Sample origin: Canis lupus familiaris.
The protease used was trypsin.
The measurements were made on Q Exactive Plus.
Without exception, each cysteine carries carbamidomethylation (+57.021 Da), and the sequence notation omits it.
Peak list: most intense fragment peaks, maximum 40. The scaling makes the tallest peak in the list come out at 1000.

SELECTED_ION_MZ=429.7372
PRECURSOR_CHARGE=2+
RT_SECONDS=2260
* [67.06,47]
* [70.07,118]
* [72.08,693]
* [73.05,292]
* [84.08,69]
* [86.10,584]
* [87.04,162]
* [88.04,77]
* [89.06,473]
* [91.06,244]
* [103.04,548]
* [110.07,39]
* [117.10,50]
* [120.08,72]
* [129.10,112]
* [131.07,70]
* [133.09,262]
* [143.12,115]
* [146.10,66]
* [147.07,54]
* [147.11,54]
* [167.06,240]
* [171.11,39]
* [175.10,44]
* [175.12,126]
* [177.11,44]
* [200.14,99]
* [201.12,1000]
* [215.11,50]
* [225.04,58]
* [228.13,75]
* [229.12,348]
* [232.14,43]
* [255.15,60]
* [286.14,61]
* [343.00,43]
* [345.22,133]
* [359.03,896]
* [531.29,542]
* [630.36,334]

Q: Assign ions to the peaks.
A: 201.12 [a2], 72.08 [Imm-V], 86.10 [Imm-L/I], 531.29 [y5], 229.12 [b2], 630.36 [y6], 345.22 [y3], 175.12 [y1], 143.12 [internal-LG-CO], 88.04 [a1], 286.14 [internal-VGE], 215.11 [y2-NH3], 232.14 [y2], 171.11 [internal-LG]

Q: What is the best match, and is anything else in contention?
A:
1. DLVGELGR (confidence 0.98)